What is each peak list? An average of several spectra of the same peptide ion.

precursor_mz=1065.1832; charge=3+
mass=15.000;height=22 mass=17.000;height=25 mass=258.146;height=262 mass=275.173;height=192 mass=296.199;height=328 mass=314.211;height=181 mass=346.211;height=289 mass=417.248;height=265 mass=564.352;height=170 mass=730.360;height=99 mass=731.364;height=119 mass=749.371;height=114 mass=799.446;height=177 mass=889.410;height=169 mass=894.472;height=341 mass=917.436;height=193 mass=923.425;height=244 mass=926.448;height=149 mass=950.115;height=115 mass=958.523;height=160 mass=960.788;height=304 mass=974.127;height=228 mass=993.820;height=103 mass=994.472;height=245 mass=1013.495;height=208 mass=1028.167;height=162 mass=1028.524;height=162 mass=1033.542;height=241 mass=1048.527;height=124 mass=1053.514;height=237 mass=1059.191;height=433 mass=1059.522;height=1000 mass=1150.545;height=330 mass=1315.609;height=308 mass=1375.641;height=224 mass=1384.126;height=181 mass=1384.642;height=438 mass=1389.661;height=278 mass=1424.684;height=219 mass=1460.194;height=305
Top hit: ITVLHTNDHHGHFWRNEYGEYGLAAQK (90%)
Mods: none
Calculated monoisotopic mass: 3192.5278 Da
Share of listed intensity explained: 65%
Cleavages seen: 9 of 26
Source protein: Protein UshA (ushA, P07024)
Residues: 34-60
Labelled peaks:
m/z 1059.522: p-NH3+++
m/z 1384.642: y23++ isotope
m/z 1059.191: p-H2O+++
m/z 894.472: b8
m/z 1150.545: y19++
m/z 296.199: b3-H2O
m/z 1315.609: y22++
m/z 1460.194: b25++
m/z 960.788: y24+++
m/z 346.211: y3
m/z 417.248: y4
m/z 258.146: y2-NH3
m/z 1375.641: y23-NH3++
m/z 1424.684: b24++
m/z 1013.495: y17++
m/z 275.173: y2
m/z 314.211: b3
m/z 1384.126: y23++
m/z 564.352: b5
m/z 993.820: y25+++

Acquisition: Sample origin: Escherichia coli. Fragmentation technique: HCD.